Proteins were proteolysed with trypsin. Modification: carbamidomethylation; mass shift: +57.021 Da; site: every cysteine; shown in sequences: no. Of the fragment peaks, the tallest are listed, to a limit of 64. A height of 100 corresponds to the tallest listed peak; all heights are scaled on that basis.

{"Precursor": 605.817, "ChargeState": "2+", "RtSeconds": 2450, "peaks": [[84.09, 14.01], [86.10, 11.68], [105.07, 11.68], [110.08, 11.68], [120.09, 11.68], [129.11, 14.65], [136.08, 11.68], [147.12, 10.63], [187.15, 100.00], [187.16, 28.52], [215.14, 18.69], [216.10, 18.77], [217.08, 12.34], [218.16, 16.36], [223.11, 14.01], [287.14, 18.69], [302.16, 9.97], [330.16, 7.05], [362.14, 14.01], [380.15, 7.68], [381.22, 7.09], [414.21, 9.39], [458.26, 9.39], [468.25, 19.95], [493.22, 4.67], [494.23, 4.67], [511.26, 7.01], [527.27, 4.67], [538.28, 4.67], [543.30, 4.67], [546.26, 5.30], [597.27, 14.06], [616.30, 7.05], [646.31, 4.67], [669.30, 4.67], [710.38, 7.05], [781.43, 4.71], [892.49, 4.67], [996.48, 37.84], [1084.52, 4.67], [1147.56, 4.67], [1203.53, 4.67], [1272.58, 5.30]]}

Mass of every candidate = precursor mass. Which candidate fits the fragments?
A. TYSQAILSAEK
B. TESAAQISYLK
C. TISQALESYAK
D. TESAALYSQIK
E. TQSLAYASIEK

C, TISQALESYAK. b and y ion matches: 0 for A, 0 for B, 9 for C, 0 for D and 2 for E.

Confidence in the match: 0.99
Assigned peaks:
ion	m/z
a2	187.15
y9	996.48
y4	468.25
internal-SQ	216.10
b2	215.14
internal-SQA	287.14
y2	218.16
y5	597.27
internal-ESY-18	362.14
internal-ES	217.08
b3	302.16
internal-ESY	380.15
y3	381.22
y6	710.38
y7	781.43